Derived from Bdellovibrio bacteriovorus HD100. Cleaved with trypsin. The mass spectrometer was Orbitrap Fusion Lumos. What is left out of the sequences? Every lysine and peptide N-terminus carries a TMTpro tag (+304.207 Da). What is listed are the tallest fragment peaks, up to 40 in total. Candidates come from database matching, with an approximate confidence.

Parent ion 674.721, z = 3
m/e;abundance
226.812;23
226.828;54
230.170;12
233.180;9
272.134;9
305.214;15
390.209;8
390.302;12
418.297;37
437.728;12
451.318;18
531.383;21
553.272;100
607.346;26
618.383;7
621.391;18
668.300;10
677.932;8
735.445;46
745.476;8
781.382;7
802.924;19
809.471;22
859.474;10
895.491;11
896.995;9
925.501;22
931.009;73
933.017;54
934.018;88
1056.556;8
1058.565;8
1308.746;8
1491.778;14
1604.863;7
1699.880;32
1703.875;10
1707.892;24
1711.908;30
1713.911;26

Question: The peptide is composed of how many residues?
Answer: Residue count: 11.

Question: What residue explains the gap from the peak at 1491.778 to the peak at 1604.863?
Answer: The peaks are 113.085 apart, matching leucine or isoleucine (L/I) with residue mass 113.084.

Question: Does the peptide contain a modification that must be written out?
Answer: None to report.

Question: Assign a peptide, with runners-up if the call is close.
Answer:
* LIYDKIDYTNR (near certain, 99%)

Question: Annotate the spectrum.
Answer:
390.21 → y3
553.27 → y4
668.30 → y5
781.38 → y6
607.35 → y7^2
1491.78 → y9
1604.86 → y10
802.92 → y10^2
418.30 → b1
531.38 → b2
809.47 → b4
621.39 → b5^2
677.93 → b6^2
735.45 → b7^2
272.13 → y2-NH3
390.30 → a1
305.21 → whole tag

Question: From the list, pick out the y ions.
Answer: y3, y4, y5, y6, y7, y9 and y10.

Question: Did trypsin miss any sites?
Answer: Yes; the enzyme missed 1, after K5.

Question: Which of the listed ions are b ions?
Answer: b1, b2, b4, b5, b6 and b7.